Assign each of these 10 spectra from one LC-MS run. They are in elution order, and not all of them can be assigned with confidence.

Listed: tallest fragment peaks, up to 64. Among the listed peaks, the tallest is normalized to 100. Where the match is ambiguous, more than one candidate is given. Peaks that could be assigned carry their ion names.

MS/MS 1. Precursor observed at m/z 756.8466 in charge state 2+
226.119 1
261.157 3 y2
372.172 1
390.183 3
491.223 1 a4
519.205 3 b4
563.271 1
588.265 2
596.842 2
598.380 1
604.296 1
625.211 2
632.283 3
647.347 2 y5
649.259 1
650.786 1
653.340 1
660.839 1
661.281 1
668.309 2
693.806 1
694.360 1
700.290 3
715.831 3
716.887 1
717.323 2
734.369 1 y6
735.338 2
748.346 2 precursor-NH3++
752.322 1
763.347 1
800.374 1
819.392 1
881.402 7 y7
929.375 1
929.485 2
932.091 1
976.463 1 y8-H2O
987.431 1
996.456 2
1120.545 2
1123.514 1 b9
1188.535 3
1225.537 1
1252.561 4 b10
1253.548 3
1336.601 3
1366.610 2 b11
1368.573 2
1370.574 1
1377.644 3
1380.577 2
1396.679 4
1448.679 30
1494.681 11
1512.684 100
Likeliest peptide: LM[Oxidation]EEIM[Oxidation]SEKENK
Reliability: 0.90
Backbone bonds with an ion: 7 of 11 | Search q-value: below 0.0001

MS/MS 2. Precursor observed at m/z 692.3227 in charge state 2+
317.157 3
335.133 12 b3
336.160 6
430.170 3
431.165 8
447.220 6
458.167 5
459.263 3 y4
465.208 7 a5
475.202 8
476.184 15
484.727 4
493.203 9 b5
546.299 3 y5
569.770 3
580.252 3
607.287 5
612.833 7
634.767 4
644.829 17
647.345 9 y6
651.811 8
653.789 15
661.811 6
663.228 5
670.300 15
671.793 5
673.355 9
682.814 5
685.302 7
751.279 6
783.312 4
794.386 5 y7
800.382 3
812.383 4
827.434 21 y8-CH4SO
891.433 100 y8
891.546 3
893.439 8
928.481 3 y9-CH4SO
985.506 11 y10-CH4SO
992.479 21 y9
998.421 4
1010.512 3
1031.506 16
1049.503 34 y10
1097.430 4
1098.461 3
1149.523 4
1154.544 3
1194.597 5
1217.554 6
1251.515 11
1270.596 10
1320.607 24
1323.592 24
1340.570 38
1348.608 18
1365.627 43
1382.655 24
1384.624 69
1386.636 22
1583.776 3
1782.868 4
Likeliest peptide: NGYGTPM[Oxidation]TSNAVR
Reliability: 0.99
Backbone bonds with an ion: 7 of 12 | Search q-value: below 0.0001

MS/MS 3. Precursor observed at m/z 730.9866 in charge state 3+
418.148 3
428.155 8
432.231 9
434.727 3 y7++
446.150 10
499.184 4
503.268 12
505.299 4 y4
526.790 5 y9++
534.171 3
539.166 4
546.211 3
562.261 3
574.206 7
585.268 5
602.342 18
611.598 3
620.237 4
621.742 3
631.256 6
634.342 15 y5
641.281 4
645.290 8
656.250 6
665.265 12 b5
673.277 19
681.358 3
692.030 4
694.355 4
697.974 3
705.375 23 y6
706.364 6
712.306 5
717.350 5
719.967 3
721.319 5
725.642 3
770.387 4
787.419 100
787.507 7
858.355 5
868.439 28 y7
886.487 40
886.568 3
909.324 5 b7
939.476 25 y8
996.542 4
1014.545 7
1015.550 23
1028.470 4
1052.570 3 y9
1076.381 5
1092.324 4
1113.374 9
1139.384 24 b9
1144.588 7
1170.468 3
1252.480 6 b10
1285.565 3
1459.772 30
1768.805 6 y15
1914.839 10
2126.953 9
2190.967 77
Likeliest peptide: M[Oxidation]QM[Oxidation]LEDEDDLAYAETEKK
Reliability: 0.99
Backbone bonds with an ion: 9 of 17 | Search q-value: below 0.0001
Probably co-isolated: GDSGEQVGQVAWAR (2+, m/z 730.35): 446.150: b5, 602.342: y5, 673.277: b7, 787.419: y7, 858.355: b9, 886.487: y8, 1014.545: y9, 1028.470: b11

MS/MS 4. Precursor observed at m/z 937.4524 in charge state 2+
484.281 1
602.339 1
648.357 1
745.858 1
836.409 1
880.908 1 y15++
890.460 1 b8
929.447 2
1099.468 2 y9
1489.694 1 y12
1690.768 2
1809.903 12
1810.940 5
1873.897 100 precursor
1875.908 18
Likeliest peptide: LAAEVYKDM[Oxidation]PETSFTR
Reliability: 0.90
Backbone bonds with an ion: 4 of 15 | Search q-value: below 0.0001

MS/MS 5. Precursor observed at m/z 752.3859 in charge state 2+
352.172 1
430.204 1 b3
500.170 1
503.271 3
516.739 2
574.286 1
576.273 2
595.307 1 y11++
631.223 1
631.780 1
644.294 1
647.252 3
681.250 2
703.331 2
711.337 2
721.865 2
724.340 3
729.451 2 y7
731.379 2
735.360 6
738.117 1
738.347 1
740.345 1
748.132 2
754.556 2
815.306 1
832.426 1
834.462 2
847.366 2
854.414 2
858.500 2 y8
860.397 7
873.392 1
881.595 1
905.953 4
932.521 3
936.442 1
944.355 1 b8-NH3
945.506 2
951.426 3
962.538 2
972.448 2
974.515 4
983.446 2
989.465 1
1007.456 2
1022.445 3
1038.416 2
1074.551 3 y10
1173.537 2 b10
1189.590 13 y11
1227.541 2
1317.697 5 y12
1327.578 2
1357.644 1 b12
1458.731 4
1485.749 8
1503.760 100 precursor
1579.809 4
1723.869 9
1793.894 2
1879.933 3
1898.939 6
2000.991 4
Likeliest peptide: WKDTDEADLVLAK
Reliability: 0.90
Backbone bonds with an ion: 7 of 12 | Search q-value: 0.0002

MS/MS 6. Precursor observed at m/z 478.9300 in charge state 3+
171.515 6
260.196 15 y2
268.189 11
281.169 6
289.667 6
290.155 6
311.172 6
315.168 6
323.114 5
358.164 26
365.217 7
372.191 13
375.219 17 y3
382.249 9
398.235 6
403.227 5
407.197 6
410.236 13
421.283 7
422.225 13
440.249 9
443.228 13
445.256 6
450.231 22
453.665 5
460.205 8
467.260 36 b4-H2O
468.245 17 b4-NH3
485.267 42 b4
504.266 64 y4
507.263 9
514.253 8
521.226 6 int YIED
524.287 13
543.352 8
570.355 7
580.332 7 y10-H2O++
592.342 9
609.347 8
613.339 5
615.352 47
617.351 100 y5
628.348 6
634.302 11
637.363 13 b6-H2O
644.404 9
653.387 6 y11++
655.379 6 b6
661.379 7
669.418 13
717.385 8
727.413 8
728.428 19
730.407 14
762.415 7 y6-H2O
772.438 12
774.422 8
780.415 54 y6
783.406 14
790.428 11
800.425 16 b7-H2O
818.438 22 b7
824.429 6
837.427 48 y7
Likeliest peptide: EKLNIGYIEDLK
Reliability: 0.98
Backbone bonds with an ion: 8 of 11 | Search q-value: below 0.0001

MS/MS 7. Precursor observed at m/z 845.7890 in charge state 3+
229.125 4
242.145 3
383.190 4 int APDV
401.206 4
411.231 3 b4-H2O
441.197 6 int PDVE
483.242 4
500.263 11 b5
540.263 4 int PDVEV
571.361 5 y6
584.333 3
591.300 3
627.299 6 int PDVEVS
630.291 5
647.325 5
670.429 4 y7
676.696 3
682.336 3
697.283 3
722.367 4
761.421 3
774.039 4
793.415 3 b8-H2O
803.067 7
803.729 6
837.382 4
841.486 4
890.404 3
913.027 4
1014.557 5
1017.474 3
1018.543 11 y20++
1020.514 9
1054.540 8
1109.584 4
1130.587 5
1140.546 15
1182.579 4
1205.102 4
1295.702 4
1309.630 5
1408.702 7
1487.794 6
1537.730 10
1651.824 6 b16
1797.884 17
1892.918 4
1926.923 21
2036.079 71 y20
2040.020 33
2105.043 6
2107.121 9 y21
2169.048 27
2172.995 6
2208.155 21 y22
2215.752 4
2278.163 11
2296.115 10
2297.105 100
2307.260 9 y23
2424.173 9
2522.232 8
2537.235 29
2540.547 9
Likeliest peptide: VEVTAPDVEVSLPSVEVDVKAPGAK
Reliability: 0.90
Backbone bonds with an ion: 7 of 24 | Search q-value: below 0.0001
Probably co-isolated: LQQELEFLEVQEEYIKDEQK (3+, m/z 846.76): 1537.730: y12, 1797.884: y14, 1926.923: y15, 2169.048: y17, 2297.105: y18

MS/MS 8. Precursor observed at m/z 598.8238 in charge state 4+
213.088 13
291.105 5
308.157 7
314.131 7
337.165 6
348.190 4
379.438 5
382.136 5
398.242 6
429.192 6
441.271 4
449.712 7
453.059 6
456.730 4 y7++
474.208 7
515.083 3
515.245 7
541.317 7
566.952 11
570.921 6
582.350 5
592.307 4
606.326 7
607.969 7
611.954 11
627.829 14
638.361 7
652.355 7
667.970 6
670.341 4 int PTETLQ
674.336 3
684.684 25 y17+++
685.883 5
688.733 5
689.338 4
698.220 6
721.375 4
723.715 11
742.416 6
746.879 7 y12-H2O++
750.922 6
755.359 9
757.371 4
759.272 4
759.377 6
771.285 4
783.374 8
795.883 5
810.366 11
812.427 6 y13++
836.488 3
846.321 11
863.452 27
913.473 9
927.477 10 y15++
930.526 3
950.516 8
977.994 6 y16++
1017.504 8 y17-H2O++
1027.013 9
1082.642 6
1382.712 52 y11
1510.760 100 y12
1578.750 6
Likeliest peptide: VQLPTETLQELLDLHRDSER
Reliability: 0.90
Backbone bonds with an ion: 7 of 19 | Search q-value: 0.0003

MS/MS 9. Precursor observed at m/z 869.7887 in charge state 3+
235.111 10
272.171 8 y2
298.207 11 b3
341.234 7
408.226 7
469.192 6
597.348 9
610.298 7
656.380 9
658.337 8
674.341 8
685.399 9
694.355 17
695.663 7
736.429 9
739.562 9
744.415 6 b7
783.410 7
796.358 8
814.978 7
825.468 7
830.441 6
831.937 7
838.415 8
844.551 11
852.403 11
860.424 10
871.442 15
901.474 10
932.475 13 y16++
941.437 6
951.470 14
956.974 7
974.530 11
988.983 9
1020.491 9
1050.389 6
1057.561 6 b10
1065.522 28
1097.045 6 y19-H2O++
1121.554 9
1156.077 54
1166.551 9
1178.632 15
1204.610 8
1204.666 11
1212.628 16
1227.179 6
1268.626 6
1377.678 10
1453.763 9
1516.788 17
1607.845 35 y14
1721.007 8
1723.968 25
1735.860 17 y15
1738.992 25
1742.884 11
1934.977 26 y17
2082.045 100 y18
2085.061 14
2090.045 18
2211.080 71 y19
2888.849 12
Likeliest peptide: AIIVEFAQQGLNAALFYENKDPR
Reliability: 0.90
Backbone bonds with an ion: 9 of 22 | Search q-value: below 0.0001

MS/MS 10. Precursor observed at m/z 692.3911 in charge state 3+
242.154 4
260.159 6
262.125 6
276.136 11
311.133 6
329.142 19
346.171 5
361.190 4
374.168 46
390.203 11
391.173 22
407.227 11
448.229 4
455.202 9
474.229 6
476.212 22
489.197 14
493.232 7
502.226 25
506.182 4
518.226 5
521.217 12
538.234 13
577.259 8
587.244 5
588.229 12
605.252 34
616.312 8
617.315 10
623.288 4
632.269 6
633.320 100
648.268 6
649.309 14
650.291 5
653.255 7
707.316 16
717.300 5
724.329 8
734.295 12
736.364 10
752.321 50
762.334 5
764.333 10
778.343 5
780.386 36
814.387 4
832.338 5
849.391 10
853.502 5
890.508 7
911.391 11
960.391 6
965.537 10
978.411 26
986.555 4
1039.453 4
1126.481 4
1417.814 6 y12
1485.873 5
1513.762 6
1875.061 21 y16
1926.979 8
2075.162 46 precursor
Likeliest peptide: SLKEAEVLLKDLFLDVDK
Reliability: 0.60
Runners-up: VLNRSLFTGLRSITHFGR isolated at M+1 [0.10]
More than one sequence is compatible with the scan.
Probably co-isolated: DVNFEFPEFQL (2+, m/z 692.82): 260.159: y2, 407.227: y3, 476.212: b4, 605.252: b5, 633.320: y5, 752.321: b6

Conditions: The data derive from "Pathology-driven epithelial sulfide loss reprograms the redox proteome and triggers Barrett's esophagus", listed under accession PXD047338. Sampled organism(s): Homo sapiens. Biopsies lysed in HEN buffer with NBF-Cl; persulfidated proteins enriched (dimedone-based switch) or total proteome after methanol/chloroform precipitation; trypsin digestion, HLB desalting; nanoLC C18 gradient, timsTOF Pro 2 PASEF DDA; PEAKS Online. Conditions of this sample: material: esophageal biopsy. Peptides were generated by digestion with trypsin. Instrument | timsTOF Pro 2.